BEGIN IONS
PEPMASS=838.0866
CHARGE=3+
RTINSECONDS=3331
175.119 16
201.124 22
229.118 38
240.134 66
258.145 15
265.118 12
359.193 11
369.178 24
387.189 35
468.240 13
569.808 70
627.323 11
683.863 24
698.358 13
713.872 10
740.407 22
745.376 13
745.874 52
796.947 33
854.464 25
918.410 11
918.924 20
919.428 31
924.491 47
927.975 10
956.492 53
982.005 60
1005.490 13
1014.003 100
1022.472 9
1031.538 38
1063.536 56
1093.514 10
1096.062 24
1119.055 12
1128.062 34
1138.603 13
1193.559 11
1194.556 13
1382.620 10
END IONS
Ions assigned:
175.119,y1
201.124,internal-TV
229.118,internal-VE
240.134,b3-H2O
258.145,b3
359.193,a4
369.178,b4-H2O
387.189,b4
468.240,b5-H2O
569.808,y10(2+)
627.323,y11(2+)
683.863,y12(2+)
698.358,y6
740.407,y13(2+)
796.947,y14(2+)
854.464,y15(2+)
927.975,y16(2+)
982.005,y18-CH4SO(2+)
1005.490,y18-NH3(2+)
1014.003,y18(2+)
1031.538,y19-CH4SO(2+)
1063.536,y19(2+)
1096.062,y20-CH4SO(2+)
1119.055,b21(2+)
1128.062,y20(2+)
1138.603,y10
Putative peptide: GTVEVDGM[+15.9949]DLILDGQRVPTSHTR
Match confidence: 99%
Modified residues: oxidation on M8; Molecular formula: C104H174N32O38S; Calculated monoisotopic mass: 2511.2388 Da; Backbone bonds with an ion: 13 of 22; Organism: Ectocarpus siliculosus; Precursor neutral mass: 2511.238 Da

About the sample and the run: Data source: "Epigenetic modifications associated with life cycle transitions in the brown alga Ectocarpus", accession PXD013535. Sample species: Ectocarpus siliculosus. Conditions of this sample: strain: Ec32; material: histones from isolated nuclei; extract: acid-extracted histones, SDS-PAGE gel band, protease digest. Digestion: trypsin. How were the spectra acquired? On Q Exactive HF-X, using HCD.